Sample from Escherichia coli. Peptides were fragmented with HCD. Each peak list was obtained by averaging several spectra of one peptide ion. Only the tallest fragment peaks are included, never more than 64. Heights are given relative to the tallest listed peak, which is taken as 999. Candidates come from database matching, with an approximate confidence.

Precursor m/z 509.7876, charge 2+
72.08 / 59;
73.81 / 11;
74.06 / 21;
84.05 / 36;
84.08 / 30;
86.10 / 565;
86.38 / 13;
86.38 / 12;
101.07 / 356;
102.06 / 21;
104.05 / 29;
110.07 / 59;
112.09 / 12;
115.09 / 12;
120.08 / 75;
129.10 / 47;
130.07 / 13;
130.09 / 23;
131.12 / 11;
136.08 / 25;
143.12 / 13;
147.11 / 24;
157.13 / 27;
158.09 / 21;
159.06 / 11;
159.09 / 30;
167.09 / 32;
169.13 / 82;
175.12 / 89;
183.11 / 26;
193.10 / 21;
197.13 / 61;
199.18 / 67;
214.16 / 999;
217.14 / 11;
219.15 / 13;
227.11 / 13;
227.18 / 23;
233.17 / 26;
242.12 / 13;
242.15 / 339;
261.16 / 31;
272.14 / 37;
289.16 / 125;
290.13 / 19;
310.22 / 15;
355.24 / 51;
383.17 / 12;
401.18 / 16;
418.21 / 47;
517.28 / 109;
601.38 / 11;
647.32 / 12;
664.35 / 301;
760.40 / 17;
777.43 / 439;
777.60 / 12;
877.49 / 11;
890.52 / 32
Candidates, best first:
1. (+57.02)-ALLFVENR: 0.99
Modified residues: carbamidomethylation on the N-terminus
Molecular formula: C46H75N13O13
Calculated mass: 1017.5607 Da
Explained intensity: 84%
Backbone bonds with an ion: 7 of 7
Source protein: ATP-dependent RNA helicase DeaD (deaD, P0A9P6)
Annotation:
m/z 175.12: y1
m/z 289.16: y2
m/z 418.21: y3
m/z 517.28: y4
m/z 664.35: y5
m/z 777.43: y6
m/z 890.52: y7
m/z 242.15: b2
m/z 355.24: b3
m/z 601.38: b5
m/z 158.09: y1-NH3
m/z 272.14: y2-NH3
m/z 401.18: y3-NH3
m/z 647.32: y5-NH3
m/z 760.40: y6-NH3
m/z 101.07: a1
m/z 214.16: a2
m/z 199.18: int. LL-CO
m/z 227.18: int. LL
m/z 233.17: int. LF-CO
m/z 261.16: int. LF
m/z 72.08: imm(V)
m/z 84.05: imm(E-H2O)
m/z 86.10: imm(L/I)
m/z 102.06: imm(E)
m/z 112.09: imm(R-NH3)
m/z 120.08: imm(F)